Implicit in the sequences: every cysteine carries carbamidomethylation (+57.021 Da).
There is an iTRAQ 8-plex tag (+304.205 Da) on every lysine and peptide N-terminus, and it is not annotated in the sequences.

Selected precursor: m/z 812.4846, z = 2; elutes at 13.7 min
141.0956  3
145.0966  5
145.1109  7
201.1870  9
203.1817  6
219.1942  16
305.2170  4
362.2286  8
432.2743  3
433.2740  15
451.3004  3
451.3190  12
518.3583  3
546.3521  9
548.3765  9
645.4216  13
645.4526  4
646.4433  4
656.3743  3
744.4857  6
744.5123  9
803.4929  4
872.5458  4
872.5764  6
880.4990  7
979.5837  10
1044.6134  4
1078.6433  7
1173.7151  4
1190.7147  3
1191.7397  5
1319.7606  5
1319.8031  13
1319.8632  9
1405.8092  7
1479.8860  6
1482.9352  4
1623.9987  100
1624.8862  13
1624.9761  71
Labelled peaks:
451.3190  y1
880.4990  y5
979.5837  y6
1078.6433  y7
1191.7397  y8
362.2286  b1
433.2740  b2
546.3521  b3
645.4216  b4
744.4857  b5
872.5458  b6
1173.7151  y8-H2O
518.3583  a3
803.4929  prec-H2O 2+
Call: GALVVQTAEK [99%]
Error: -16.6 ppm | Explained intensity: 25% | Cleavages seen: 7 of 9

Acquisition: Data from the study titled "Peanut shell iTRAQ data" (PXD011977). The sample was taken from Arachis hypogaea. Conditions of this sample: run type: fraction series; material: shell; extract: high-pH reversed-phase peptide fraction; itraq channels: mixed treatment conditions. Digest: trypsin. Source instrument: TripleTOF 5600.